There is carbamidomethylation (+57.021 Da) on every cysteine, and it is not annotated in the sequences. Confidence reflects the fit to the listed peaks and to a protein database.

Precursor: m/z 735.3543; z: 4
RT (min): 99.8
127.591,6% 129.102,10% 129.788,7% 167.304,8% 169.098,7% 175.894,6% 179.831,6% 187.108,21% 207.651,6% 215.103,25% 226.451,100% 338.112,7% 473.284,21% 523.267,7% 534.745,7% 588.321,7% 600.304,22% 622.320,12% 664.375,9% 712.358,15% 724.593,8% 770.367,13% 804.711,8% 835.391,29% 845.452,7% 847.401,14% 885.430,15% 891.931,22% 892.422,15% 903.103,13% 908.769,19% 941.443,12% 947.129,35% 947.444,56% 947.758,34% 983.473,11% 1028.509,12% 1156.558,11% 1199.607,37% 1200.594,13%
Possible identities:
1. VDALERESQQLMDSHPEQKEDIGQR	strong, 90%
Mods: none
Molecular formula: C120H196N38O46S
Theoretical neutral mass: 2937.3887 Da
Matched intensity: 52%
Source protein: Spectrin beta chain, erythrocytic (SPTB, P11277)
Taxon: Homo sapiens
Neutral mass: 2937.388 Da
Order not shown by the fragments: A3-L4, E5-Q9, M12-D13, S14-H15, P16-E17, K19-E20, I22-R25
Fragment assignments:
m/z 473.284: y4
m/z 588.321: y5
m/z 845.452: y7
m/z 1199.607: y10
m/z 600.304: y10++
m/z 712.358: y12++
m/z 835.391: y14++
m/z 891.931: y15++
m/z 847.401: y21+++
m/z 908.769: y23+++
m/z 947.129: y24+++
m/z 215.103: b2
m/z 1028.509: b9
m/z 1156.558: b10
m/z 983.473: b17++
m/z 947.444: y16-NH3++
m/z 187.108: a2

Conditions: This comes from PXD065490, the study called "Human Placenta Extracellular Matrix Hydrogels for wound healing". Species sampled: Homo sapiens. The study develops injectable hydrogels from decellularized human placental extracellular matrix, with and without tannic acid crosslinking, for wound healing. Proteomics was used to characterise the protein content of the decellularized placental matrix; the runs form no compared groups. Conditions of this sample: material: decellularized placental extracellular matrix. The proteins underwent trypsin digestion. The data come from Orbitrap Exploris 480.